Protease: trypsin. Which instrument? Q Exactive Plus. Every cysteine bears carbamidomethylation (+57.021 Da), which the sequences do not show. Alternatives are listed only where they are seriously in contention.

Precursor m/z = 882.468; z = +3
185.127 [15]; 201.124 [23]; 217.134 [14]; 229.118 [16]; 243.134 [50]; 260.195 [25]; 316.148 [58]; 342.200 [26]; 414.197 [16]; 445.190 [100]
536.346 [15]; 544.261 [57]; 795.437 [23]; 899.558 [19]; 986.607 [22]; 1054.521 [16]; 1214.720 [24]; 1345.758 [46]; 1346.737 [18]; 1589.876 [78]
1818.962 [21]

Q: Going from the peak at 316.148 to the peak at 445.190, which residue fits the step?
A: A difference of 129.042 is observed; it matches glutamate (E), residue mass 129.043.

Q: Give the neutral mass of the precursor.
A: Subtract 1.00728 from the m/z and multiply the result by 3: 2644.382 Da.

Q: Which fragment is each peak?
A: internal AI = 185.127, internal IS = 201.124, internal DI = 229.118, internal IE = 243.134, y2+ = 260.195, b3+ = 316.148, internal IEV = 342.200, internal AIND = 414.197, b4+ = 445.190, y4+ = 536.346, b5+ = 544.261, y13++ = 795.437, y7+ = 899.558, y8+ = 986.607, y10+ = 1214.720, y11+ = 1345.758, y13+ = 1589.876, y15+ = 1818.962

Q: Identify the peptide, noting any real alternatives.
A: SDIEVVAINDPFMDISHLIYLLK [0.99]

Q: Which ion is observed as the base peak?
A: The peak at m/z 445.190 is assigned to b4+, which represents the first 4 residues (SDIE), charge 1+.